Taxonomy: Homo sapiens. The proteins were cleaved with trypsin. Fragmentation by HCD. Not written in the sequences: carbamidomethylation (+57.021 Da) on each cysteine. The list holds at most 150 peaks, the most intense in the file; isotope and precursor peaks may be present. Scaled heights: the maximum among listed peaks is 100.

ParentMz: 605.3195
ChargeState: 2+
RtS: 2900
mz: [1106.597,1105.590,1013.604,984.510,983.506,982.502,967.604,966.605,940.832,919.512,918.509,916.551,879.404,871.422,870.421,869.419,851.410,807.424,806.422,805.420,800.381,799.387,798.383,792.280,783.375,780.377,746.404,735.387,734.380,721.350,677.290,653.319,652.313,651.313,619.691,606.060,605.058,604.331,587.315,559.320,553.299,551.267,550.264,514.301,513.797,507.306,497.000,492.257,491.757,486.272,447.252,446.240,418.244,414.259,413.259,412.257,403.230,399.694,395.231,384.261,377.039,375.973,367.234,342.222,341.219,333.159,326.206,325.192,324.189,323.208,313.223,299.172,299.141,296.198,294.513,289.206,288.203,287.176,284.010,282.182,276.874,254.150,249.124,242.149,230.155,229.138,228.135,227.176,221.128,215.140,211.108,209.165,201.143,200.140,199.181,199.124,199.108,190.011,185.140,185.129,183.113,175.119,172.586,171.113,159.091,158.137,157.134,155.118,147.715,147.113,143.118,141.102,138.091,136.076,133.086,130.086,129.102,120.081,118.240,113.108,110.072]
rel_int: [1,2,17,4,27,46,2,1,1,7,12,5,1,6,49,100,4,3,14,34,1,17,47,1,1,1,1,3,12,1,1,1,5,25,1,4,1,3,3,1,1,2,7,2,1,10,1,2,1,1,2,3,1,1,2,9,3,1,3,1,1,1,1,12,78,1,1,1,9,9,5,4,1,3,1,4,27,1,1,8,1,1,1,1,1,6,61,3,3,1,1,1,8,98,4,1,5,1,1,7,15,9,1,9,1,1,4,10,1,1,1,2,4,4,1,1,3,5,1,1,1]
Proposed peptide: NLIAFTM(ox)DLR, very strong
Modified residues: oxidation on M7
Mass error: +1.7 ppm
Explained intensity: 84%
From protein: Mediator of RNA polymerase II transcription subunit 16 (MED16, Q9Y2X0)
Protein positions: 43-52
Organism: Homo sapiens
Measured neutral mass: 1208.624 Da
Order taken from the database: N1-L2
Identified fragments: 120.081 -> imm F, 157.134 -> IA-CO internal, 158.137 -> IA-CO internal isotope, 175.119 -> y1, 185.129 -> IA internal, 199.181 -> LI-CO internal, 200.140 -> a2, 201.143 -> a2 isotope, 211.108 -> b2-NH3, 221.128 -> FT-CO internal, 227.176 -> LI internal, 228.135 -> b2, 229.138 -> b2 isotope, 249.124 -> FT internal, 288.203 -> y2, 289.206 -> y2 isotope, 313.223 -> a3, 323.208 -> b3-H2O, 324.189 -> b3-NH3, 325.192 -> b3-NH3 isotope, 341.219 -> b3, 342.222 -> b3 isotope, 384.261 -> a4, 395.231 -> b4-NH3, 399.694 -> y6 2+, 403.230 -> y3, 412.257 -> b4, 413.259 -> b4 isotope, 414.259 -> b4 2nd isotope, 491.757 -> y8 2+, 492.257 -> y8 2+ isotope, 550.264 -> y4, 551.267 -> y4 isotope, 559.320 -> b5, 587.315 -> y5-CH4SO, 651.313 -> y5, 652.313 -> y5 isotope, 653.319 -> y5 2nd isotope, 734.380 -> y6-CH4SO, 735.387 -> y6-CH4SO isotope, 780.377 -> y6-H2O, 798.383 -> y6, 799.387 -> y6 isotope, 805.420 -> y7-CH4SO, 806.422 -> y7-CH4SO isotope, 807.424 -> y7-CH4SO 2nd isotope, 851.410 -> y7-H2O, 869.419 -> y7, 870.421 -> y7 isotope, 871.422 -> y7 2nd isotope, 918.509 -> y8-CH4SO, 919.512 -> y8-CH4SO isotope, 982.502 -> y8, 983.506 -> y8 isotope, 984.510 -> y8 2nd isotope